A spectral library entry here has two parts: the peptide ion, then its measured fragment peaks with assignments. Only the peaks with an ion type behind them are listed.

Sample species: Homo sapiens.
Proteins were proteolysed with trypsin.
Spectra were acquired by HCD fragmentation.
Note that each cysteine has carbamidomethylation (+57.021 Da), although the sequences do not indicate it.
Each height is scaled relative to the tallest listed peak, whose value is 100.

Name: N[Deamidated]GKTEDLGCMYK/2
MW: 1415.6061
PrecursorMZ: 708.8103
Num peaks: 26
102.056 6 imm E
104.053 9 imm M
129.102 100 y1-H2O
130.087 12 y1-NH3
133.044 5 imm C(cam)
136.076 22 imm Y
143.118 5 int(LG-CO)
147.113 24 y1
171.113 5 int(LG)
186.124 11 int(GK)
283.140 19 b3-H2O
301.152 6 b3
310.176 16 y2
384.191 3 b4-H2O
402.200 6 b4
441.219 5 y3
531.248 3 b5
601.249 5 y4
646.275 2 b6
658.267 15 y5
771.351 16 y6
886.382 16 y7
997.420 2 y8-H2O
1015.419 16 y8
1098.456 4 y9-H2O
1116.473 32 y9
Chance of being right: 99%